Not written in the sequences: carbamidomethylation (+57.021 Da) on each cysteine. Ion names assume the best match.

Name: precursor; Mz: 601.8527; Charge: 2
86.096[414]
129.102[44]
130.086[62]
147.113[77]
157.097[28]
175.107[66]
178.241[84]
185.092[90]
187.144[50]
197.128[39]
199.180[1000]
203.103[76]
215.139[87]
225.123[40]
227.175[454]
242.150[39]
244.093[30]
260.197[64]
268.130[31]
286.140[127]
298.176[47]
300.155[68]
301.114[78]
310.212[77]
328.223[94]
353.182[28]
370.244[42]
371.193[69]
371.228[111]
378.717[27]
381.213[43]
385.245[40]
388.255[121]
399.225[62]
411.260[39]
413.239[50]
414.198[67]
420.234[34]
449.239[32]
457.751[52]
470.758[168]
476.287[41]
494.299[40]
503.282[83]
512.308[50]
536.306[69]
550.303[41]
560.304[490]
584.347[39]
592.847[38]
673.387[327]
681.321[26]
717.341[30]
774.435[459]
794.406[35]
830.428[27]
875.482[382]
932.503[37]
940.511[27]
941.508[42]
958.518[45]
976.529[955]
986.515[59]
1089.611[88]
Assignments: y1 147.113; y2 260.197; y3 388.255; y4 503.282; y5 560.304; y6 673.387; y7 774.435; y8 875.482; y9 976.529; y10 1089.611; b2 227.175; b3 328.223; y1-H2O 129.102; y1-NH3 130.086; y3-H2O 370.244; y3-NH3 371.228; y7-H2O²⁺ 378.717; y9-H2O 958.518; y10-H2O²⁺ 536.306; b3-H2O 310.212; b4-H2O 411.260; b5-H2O 512.308; a2 199.180; parent-H2O²⁺ 592.847; int TT-CO 175.107; int TT-H2O 185.092; int LT-CO 187.144; int LT-H2O 197.128; int TT 203.103; int LT 215.139; int QL 242.150; int DQ 244.093; int IGD 286.140; int GDQ 301.114; int IGDQ 414.198; imm. L/I 86.096
Ranking:
1. LLTTTIGDQLK, probability 99%
Molecular formula: C53H95N13O18 | Mass error: -0.8 ppm | Explained intensity: 83% | Bond coverage: 10 of 10 | Observed mass: 1201.691 Da | Residues the ladder does not order: none

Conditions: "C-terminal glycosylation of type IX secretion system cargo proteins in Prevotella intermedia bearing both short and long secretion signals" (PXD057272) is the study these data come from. Organism of origin: Prevotella intermedia ATCC 25611 = DSM 20706. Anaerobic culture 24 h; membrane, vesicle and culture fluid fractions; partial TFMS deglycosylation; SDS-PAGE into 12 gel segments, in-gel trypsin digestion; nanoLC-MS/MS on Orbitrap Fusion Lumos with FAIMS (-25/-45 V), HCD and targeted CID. Experimental condition: strain: ATCC 25611; medium: brain-heart infusion and tryptic soy broth with hemin, vitamin K and cysteine; time: 24 h growth. Proteins were cut into peptides with trypsin. Tandem mass spectra were obtained on Orbitrap Fusion Lumos.